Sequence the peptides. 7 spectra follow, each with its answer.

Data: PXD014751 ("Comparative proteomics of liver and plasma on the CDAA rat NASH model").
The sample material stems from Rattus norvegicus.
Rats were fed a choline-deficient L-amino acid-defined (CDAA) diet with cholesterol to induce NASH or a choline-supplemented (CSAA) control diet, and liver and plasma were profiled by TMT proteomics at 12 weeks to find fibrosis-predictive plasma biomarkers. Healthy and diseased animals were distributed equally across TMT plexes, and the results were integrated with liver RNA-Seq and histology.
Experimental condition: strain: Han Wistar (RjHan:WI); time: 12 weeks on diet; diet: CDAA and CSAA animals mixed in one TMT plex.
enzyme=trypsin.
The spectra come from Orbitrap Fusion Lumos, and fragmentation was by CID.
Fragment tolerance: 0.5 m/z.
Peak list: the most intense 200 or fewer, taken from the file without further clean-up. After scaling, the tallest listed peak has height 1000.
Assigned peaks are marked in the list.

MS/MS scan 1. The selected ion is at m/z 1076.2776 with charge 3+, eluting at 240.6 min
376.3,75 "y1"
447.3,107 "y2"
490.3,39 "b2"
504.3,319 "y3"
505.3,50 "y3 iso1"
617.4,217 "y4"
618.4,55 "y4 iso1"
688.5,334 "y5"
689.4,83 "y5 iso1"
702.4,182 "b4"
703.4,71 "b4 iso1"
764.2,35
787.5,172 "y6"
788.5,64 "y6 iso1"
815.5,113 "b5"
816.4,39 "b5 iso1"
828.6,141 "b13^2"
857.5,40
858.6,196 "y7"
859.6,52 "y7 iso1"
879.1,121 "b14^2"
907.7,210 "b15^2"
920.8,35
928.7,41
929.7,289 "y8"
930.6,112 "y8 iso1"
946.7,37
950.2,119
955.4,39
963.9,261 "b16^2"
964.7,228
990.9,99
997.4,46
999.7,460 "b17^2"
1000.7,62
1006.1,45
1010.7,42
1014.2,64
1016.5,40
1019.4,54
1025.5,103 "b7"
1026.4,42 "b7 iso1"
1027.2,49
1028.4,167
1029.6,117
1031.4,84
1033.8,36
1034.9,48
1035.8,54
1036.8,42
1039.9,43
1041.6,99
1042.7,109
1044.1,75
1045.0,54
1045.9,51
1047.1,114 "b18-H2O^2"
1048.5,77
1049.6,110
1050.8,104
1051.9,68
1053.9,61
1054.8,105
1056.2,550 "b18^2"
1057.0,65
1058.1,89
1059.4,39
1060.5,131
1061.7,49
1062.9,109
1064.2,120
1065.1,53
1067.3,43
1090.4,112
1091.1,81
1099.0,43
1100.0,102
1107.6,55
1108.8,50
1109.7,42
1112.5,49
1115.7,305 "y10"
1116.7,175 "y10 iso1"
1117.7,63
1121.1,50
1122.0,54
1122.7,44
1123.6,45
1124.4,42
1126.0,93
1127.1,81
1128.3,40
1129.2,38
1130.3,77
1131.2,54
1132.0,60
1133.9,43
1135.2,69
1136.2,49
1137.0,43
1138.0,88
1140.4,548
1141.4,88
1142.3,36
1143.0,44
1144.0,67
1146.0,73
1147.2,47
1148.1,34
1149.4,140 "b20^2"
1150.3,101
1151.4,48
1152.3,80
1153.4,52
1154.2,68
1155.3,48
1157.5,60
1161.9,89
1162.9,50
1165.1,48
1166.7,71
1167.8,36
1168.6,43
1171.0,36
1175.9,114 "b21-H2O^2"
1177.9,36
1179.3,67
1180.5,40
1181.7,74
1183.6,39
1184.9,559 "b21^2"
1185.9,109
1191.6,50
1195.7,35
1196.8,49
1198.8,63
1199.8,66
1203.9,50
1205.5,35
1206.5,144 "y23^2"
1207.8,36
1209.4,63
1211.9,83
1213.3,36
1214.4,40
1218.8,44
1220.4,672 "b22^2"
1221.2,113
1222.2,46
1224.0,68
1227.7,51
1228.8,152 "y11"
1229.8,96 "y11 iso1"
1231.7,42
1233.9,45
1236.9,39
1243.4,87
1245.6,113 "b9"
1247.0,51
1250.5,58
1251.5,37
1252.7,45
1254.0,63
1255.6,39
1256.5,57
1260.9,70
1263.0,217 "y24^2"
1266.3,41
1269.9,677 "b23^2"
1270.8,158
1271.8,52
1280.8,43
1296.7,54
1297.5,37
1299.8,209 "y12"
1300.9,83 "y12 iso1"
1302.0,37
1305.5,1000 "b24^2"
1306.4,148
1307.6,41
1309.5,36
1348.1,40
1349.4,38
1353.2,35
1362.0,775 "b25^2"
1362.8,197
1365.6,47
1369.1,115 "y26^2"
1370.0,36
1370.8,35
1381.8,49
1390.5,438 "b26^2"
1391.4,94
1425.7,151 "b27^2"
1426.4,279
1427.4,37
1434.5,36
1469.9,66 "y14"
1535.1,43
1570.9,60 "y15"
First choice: (tmt)-LFPDIPIGYSGHETGIAISVAAVALGAK(tmt) isolated at M+1
Reliability: secure, 99%
Runners-up: none
Modifications: a TMT 6/10/11-plex tag on the N-terminus and a TMT 6/10/11-plex tag on K28
Molecular formula: C144[13C]8H243N33[15N]2O41
Intensity explained: 52%

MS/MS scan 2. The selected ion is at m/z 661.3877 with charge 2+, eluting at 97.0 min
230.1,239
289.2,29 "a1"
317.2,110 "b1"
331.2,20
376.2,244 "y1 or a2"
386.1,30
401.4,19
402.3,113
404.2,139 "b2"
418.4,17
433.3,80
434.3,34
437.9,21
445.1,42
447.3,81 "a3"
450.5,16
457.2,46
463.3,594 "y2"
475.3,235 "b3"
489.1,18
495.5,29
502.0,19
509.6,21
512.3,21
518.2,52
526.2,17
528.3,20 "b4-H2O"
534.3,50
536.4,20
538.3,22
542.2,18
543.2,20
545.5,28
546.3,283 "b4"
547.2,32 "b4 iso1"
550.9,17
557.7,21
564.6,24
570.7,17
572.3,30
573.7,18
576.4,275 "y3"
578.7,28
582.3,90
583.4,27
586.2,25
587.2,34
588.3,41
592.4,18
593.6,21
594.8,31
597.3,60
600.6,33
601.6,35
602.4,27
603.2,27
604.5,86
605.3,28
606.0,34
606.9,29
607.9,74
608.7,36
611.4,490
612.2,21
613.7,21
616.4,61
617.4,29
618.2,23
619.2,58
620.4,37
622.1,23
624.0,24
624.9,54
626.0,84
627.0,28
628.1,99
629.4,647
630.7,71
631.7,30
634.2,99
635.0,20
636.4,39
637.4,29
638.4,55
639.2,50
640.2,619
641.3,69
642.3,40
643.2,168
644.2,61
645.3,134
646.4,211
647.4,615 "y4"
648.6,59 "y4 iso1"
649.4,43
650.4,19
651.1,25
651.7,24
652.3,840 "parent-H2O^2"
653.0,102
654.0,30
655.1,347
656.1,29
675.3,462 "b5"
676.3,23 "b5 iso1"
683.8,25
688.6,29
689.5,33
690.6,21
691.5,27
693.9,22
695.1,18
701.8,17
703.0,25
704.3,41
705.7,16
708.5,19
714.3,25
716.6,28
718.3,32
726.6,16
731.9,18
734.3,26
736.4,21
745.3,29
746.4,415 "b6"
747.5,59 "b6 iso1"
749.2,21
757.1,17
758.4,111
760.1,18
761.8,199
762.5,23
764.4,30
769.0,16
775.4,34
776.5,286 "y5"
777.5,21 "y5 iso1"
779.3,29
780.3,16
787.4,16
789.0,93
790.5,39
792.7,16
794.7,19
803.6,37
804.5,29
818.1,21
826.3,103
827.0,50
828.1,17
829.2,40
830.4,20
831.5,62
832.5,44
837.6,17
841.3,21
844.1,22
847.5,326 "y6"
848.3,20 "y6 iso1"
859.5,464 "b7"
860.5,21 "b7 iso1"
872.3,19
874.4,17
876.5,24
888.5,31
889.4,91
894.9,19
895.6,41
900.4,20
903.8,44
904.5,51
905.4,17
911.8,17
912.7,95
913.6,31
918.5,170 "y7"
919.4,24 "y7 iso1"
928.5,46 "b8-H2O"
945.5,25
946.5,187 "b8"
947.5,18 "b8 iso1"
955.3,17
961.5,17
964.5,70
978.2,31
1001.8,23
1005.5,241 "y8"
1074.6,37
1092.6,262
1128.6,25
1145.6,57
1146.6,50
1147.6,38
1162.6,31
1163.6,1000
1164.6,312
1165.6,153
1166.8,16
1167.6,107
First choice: (tmt)-SSAAEAISK(tmt)
Reliability: secure, 99%
Runners-up: none
Modifications: a TMT 6/10/11-plex tag on the N-terminus and a TMT 6/10/11-plex tag on K9
Molecular formula: C51[13C]8H102N12[15N]2O19
Intensity explained: 38%

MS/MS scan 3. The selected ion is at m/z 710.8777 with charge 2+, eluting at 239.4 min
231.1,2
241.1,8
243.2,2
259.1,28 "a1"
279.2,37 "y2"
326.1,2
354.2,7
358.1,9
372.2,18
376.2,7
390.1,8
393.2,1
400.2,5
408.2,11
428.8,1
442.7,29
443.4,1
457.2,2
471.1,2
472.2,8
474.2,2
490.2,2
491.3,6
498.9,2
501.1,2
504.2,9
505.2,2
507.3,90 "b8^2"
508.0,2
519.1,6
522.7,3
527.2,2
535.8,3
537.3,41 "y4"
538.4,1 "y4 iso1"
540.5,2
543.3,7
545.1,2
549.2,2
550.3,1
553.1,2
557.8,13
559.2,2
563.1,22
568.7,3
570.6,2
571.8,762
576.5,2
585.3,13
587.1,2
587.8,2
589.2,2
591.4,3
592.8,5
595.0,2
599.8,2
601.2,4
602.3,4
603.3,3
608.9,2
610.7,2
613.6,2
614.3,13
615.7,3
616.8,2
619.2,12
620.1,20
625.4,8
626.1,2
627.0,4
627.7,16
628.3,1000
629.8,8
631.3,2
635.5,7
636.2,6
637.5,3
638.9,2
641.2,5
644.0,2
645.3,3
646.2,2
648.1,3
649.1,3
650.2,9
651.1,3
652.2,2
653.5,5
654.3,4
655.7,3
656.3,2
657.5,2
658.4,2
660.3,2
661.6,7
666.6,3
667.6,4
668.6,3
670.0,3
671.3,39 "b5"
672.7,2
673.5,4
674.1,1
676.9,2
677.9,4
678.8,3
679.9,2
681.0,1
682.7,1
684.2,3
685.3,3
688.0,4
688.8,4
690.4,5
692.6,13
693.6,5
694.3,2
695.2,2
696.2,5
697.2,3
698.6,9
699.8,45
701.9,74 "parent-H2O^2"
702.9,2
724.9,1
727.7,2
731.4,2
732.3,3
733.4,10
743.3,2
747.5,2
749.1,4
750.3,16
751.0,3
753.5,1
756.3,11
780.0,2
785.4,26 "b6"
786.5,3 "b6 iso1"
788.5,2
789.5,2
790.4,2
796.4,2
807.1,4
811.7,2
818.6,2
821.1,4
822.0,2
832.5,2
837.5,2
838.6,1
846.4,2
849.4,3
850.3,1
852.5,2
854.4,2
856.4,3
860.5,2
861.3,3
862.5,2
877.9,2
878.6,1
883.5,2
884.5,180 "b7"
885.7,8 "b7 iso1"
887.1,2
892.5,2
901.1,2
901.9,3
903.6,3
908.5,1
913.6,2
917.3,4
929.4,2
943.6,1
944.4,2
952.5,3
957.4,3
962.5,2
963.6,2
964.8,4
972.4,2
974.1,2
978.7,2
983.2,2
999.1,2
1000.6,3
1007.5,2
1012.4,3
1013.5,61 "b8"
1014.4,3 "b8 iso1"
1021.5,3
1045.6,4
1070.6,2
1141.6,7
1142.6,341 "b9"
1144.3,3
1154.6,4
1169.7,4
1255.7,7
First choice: (tmt)-GLGDVNVEELF
Reliability: secure, 99%
Runners-up: none
Modifications: a TMT 6/10/11-plex tag on the N-terminus
Molecular formula: C61[13C]4H102N13[15N]O21
Intensity explained: 27%

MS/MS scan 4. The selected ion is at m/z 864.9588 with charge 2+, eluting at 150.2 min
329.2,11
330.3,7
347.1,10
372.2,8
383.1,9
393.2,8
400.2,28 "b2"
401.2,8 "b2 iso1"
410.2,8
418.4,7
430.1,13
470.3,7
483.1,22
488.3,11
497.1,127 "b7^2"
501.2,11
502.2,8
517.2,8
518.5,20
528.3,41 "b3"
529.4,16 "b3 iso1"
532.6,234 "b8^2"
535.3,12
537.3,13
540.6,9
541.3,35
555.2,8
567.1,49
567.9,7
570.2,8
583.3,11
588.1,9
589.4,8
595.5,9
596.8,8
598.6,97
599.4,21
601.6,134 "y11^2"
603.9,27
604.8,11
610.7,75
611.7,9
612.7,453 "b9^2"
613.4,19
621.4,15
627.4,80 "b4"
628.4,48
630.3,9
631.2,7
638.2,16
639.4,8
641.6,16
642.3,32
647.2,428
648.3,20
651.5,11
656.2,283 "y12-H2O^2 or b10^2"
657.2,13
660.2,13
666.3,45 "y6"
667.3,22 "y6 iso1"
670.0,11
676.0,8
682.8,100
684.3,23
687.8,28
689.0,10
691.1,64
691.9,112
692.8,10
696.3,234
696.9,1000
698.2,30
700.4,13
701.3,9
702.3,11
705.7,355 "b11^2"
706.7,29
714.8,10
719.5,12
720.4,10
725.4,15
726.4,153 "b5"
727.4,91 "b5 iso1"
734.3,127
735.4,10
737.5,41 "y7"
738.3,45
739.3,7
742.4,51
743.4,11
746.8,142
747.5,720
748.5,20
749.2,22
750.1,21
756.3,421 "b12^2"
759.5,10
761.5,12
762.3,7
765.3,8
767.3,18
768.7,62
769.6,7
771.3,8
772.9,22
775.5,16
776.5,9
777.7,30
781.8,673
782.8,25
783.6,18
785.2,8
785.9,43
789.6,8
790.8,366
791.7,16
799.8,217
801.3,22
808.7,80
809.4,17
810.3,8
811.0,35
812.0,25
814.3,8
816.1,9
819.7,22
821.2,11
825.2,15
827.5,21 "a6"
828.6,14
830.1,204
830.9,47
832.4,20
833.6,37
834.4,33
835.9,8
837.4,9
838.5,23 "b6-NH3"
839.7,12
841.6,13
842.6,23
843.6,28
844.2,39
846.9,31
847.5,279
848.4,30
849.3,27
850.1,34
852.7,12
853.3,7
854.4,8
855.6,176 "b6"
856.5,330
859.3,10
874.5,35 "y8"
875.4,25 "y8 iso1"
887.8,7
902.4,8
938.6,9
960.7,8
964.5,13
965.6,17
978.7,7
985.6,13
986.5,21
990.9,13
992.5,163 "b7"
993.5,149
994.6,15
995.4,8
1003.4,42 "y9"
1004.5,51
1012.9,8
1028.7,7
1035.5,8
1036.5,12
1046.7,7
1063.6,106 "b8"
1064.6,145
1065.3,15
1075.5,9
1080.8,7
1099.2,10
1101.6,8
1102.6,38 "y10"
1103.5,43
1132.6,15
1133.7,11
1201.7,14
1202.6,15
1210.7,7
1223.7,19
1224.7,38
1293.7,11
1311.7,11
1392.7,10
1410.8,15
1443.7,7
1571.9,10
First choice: (tmt)-GLQVVEHAC(cam)SVTSL
Reliability: secure, 99%
Runners-up: none
Modifications: a TMT 6/10/11-plex tag on the N-terminus and carbamidomethylation on C9
Molecular formula: C71[13C]4H126N19[15N]O24S
Intensity explained: 28%

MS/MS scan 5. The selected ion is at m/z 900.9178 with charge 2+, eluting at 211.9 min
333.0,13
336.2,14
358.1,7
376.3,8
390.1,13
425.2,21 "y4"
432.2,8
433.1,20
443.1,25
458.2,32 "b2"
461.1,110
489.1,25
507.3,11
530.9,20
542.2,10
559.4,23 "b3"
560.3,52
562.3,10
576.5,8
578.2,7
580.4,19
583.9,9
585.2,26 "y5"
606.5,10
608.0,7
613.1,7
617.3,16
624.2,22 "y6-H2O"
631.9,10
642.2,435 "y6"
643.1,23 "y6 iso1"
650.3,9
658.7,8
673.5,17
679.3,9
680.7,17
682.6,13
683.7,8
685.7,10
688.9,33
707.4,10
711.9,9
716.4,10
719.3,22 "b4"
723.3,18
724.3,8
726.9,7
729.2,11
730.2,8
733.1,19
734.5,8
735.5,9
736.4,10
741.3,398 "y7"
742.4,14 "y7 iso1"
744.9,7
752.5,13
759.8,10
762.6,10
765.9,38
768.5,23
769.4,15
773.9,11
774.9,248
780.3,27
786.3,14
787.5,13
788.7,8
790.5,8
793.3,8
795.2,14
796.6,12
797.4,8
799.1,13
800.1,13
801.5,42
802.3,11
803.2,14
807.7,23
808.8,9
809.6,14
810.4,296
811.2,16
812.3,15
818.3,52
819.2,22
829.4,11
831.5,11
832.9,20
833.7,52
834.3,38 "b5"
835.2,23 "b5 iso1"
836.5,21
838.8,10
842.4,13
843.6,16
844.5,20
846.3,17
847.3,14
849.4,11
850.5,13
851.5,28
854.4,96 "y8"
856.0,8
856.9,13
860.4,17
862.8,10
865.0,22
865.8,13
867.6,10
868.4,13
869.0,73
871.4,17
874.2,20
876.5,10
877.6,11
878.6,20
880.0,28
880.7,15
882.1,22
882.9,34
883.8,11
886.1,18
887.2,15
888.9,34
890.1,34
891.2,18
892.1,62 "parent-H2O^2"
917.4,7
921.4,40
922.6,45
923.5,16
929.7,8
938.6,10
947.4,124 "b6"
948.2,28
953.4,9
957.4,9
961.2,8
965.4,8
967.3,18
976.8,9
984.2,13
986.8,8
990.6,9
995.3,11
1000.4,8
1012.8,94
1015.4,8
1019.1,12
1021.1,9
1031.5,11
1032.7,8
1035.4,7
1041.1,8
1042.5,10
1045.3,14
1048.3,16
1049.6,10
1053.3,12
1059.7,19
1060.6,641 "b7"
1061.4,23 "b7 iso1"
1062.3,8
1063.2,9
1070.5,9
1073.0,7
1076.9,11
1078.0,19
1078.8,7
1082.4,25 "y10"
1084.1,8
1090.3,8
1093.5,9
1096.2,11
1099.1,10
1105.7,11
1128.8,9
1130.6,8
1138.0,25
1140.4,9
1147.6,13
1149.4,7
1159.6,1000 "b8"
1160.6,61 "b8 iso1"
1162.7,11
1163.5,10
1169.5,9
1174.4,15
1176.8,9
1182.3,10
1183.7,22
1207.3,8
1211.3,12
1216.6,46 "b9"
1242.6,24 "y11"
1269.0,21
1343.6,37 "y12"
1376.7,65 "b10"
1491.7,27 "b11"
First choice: (tmt)-DITC(cam)DLIVGC(cam)DGAY
Reliability: secure, 99%
Runners-up: none
Modifications: a TMT 6/10/11-plex tag on the N-terminus, carbamidomethylation on C4 and carbamidomethylation on C10
Molecular formula: C73[13C]4H122N17[15N]O27S2
Intensity explained: 50%

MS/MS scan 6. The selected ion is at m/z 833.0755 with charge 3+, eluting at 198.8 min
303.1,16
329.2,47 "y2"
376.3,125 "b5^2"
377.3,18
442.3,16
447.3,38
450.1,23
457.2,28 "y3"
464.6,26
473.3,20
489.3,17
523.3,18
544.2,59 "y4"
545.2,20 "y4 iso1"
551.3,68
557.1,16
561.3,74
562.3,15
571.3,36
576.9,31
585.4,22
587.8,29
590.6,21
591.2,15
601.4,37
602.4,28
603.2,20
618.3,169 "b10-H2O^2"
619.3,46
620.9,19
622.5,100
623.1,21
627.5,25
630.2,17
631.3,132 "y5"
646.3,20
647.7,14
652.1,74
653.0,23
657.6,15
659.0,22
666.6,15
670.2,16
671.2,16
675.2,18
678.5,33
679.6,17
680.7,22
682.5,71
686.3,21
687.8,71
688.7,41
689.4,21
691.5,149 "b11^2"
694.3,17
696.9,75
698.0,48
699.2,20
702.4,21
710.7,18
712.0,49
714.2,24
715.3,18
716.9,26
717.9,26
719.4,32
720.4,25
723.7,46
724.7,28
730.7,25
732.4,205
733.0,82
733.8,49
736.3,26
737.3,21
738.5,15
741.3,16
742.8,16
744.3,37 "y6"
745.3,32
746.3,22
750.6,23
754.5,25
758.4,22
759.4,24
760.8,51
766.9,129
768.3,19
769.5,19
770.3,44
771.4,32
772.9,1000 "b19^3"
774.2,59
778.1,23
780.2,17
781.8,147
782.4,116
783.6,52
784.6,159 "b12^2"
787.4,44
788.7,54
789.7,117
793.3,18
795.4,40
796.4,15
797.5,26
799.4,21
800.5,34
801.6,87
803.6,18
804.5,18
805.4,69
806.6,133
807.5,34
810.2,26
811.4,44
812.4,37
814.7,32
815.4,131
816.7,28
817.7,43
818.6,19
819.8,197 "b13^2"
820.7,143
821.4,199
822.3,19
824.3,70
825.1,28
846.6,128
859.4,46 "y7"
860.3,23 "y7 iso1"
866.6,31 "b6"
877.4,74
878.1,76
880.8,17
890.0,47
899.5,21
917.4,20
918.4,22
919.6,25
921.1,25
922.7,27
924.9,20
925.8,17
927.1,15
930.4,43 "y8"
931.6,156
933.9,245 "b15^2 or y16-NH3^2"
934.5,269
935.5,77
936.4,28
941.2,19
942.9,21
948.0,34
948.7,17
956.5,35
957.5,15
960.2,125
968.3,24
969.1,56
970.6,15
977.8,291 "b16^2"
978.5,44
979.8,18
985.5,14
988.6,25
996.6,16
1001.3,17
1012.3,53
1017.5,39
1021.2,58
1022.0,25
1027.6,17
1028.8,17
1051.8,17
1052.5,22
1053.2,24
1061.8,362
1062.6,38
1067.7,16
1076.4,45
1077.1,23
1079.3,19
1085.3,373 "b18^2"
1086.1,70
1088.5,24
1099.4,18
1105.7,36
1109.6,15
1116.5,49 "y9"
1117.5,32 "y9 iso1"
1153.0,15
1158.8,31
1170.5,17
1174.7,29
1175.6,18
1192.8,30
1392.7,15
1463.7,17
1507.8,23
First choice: (tmt)-AVTLHDQGTTQWADLSSQFY
Reliability: secure, 99%
Runners-up: none
Modifications: a TMT 6/10/11-plex tag on the N-terminus
Molecular formula: C109[13C]4H166N27[15N]O36
Intensity explained: 31%

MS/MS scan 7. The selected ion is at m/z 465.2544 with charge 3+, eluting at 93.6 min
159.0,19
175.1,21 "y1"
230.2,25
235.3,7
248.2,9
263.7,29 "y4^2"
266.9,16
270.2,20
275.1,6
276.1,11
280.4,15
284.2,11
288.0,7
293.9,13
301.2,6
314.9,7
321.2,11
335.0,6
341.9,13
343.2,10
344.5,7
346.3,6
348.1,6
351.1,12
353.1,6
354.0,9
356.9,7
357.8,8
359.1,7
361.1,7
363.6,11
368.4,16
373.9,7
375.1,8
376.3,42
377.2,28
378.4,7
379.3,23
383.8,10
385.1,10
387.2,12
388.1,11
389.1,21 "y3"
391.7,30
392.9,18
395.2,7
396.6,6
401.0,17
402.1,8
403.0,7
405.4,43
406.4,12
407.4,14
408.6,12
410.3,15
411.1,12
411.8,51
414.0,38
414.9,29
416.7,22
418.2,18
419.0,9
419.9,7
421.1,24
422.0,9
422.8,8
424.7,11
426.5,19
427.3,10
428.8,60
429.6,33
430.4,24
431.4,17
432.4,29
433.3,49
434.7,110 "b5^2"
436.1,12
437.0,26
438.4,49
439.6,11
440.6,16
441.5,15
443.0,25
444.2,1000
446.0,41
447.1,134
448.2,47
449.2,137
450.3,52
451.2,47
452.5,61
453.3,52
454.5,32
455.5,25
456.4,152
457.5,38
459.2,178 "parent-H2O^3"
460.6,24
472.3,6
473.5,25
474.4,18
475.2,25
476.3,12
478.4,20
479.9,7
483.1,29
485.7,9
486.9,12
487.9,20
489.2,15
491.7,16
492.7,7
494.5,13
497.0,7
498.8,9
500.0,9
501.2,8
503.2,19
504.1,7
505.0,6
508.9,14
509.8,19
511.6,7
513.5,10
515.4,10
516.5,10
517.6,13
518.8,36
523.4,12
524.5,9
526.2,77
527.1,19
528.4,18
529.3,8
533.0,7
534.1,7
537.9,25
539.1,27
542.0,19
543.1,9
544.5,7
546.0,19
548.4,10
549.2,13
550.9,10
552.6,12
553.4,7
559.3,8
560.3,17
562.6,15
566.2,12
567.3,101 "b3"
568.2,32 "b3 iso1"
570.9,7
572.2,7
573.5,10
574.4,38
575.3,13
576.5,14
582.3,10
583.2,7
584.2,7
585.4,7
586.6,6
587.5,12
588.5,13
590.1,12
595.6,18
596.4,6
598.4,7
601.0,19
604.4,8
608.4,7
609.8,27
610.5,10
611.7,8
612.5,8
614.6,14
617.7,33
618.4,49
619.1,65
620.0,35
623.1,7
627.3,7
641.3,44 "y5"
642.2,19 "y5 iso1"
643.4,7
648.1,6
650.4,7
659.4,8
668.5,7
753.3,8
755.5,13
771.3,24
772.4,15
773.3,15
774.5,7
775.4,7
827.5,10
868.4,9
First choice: (tmt)-LSHWDHITR
Reliability: secure, 98%
Runners-up: none
Modifications: a TMT 6/10/11-plex tag on the N-terminus
Molecular formula: C60[13C]4H97N18[15N]O16
Intensity explained: 11%